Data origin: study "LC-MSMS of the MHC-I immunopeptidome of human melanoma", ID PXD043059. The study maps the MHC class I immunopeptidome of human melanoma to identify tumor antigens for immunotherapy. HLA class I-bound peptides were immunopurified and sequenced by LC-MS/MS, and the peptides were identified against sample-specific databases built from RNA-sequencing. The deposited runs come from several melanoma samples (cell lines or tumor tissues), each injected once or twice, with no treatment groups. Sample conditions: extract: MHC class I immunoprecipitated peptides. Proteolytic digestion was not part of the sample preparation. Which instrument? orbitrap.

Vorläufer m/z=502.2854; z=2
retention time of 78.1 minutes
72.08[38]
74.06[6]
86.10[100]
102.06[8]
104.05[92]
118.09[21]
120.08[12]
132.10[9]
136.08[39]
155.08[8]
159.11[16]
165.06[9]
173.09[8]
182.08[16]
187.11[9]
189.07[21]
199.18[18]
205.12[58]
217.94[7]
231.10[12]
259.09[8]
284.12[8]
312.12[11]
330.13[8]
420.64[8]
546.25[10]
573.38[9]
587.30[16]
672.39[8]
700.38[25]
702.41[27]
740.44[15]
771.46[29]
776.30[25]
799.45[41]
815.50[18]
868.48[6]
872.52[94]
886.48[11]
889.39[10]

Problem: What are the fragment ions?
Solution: {"118.09": "y1 +V", "205.12": "y2 +S", "573.38": "y5 +RLV", "702.41": "y6 +E", "815.50": "y7 +L", "872.52": "y8 +G", "189.07": "b2 +MG", "587.30": "b5 +LER", "700.38": "b6 +L", "799.45": "b7 +V", "886.48": "b8 +S", "187.11": "y2-H2O", "868.48": "b8-H2O", "672.39": "a6", "771.46": "a7", "72.08": "immonium V", "86.10": "immonium L/I", "102.06": "immonium E", "104.05": "immonium M"}

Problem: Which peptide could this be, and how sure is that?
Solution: MGLERLVSV
Estimated confidence: confident

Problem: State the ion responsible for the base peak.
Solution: The peak at m/z 86.10 comes from immonium L/I, that is, the immonium ion of leucine or isoleucine.

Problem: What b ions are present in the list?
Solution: b2, b5, b6, b7 and b8.

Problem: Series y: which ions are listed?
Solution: y1, y2, y5, y6, y7 and y8.

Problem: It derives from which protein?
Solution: Alanine--tRNA ligase, cytoplasmic (AARS1, P49588), residues 242 to 250.